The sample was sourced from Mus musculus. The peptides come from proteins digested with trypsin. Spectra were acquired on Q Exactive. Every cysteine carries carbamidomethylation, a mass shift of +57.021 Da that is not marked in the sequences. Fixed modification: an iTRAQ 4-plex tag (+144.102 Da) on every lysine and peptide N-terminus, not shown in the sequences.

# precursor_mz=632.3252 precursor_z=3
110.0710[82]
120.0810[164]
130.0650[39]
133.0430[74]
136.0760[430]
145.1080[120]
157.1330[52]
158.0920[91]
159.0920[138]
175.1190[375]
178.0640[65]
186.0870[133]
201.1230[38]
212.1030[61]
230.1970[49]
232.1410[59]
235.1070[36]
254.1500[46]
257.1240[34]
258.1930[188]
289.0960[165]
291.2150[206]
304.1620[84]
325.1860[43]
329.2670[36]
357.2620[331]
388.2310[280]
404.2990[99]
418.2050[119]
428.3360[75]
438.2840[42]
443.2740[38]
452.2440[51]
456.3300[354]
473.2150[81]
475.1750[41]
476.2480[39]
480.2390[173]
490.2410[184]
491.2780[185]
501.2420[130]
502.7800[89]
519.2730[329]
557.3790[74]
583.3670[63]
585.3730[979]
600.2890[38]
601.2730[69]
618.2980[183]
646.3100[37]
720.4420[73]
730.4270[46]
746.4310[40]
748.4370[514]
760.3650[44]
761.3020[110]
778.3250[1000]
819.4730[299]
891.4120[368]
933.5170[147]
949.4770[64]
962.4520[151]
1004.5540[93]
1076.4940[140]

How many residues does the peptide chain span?
Its length is 14 residues.

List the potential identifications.
LVVEYANAICQWER (near certain)

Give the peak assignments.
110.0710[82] ?
120.0810[164] ?
130.0650[39] ?
133.0430[74] imm. C(cam)
136.0760[430] imm. Y
145.1080[120] intact tag
157.1330[52] ?
158.0920[91] y1-NH3+
159.0920[138] imm. W
175.1190[375] y1+
178.0640[65] ?
186.0870[133] AN internal
201.1230[38] ?
212.1030[61] ?
230.1970[49] a1+
232.1410[59] ?
235.1070[36] YA internal
254.1500[46] ?
257.1240[34] ANA internal
258.1930[188] b1+
289.0960[165] CQ internal
291.2150[206] ?
304.1620[84] y2+
325.1860[43] ?
329.2670[36] a2+
357.2620[331] b2+
388.2310[280] ?
404.2990[99] ?
418.2050[119] ?
428.3360[75] a3+
438.2840[42] ?
443.2740[38] ?
452.2440[51] ?
456.3300[354] b3+
473.2150[81] y3-NH3+
475.1750[41] CQW internal
476.2480[39] ?
480.2390[173] ?
490.2410[184] y3+
491.2780[185] ?
501.2420[130] ?
502.7800[89] ?
519.2730[329] ?
557.3790[74] a4+
583.3670[63] ?
585.3730[979] b4+
600.2890[38] y4-H2O+
601.2730[69] y4-NH3+
618.2980[183] y4+
646.3100[37] ?
720.4420[73] a5+
730.4270[46] b5-H2O+
746.4310[40] ?
748.4370[514] b5+
760.3650[44] ?
761.3020[110] y5-NH3+
778.3250[1000] y5+
819.4730[299] b6+
891.4120[368] y6+
933.5170[147] b7+
949.4770[64] ?
962.4520[151] y7+
1004.5540[93] b8+
1076.4940[140] y8+